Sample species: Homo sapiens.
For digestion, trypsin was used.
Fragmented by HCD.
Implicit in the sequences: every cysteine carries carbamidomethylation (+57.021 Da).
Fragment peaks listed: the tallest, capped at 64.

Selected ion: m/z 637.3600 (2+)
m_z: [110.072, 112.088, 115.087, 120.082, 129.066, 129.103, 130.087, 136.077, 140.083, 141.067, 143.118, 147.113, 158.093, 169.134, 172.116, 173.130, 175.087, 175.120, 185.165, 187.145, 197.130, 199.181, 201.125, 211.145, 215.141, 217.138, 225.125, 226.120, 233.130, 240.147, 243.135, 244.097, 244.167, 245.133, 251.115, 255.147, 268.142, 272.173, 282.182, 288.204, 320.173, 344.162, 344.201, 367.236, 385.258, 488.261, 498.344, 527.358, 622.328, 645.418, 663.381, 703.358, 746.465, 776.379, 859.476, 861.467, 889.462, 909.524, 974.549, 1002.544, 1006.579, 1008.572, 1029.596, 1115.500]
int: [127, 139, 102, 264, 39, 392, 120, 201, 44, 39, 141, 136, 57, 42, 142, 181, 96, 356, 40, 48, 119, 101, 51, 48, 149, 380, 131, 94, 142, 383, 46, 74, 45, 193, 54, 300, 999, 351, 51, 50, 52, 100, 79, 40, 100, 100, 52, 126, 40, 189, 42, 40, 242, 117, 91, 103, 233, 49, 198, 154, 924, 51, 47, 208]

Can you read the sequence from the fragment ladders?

The 2+ precursor ion, m/z 637.3600, has neutral mass 1272.705 Da.

We read the y series from the C-terminus, starting from water plus a proton (19.018):
y1 175.120: +156.102 = R
y2 272.173: +97.053 = P
y3 385.258: +113.085 = L/I
y4 498.344: +113.086 = L/I
y5 645.418: +147.074 = F
y6 746.465: +101.047 = T
y7 909.524: +163.059 = Y
y8 1006.579: +97.055 = P
Last y -> MH+ (whole peptide): 267.13 = an open gap

b series, N-terminal residue first, counted from a proton (1.007):
b? 268.142: +267.135 = an open gap
b? 776.379: +508.237 = an open gap
b? 889.462: +113.083 = L/I
b? 1002.544: +113.082 = L/I
Difference between MH+ less water and the last b ion: 253.16 = a gap that fits P + R (order open)

These singly charged ions give only part of the sequence: [267.135 Da]PYTFLLPR. Any L could be I.

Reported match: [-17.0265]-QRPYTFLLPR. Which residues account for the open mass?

267.135 Da is [-17.0265]-QR, whose residues add up to 267.133.
Peptide mass: 1272.698 Da (calculated).

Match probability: 0.99
Annotated peaks: 175.120 y1, 272.173 y2, 385.258 y3, 498.344 y4, 645.418 y5, 746.465 y6, 909.524 y7, 1006.579 y8, 268.142 b2, 776.379 b6, 889.462 b7, 1002.544 b8, 158.093 y1-NH3, 255.147 y2-NH3, 251.115 b2-NH3, 240.147 a2, 861.467 a7, 974.549 a8, 211.145 internal-LP, 622.328 internal-PYTFL, 112.088 immonium R-NH3, 120.082 immonium F, 136.077 immonium Y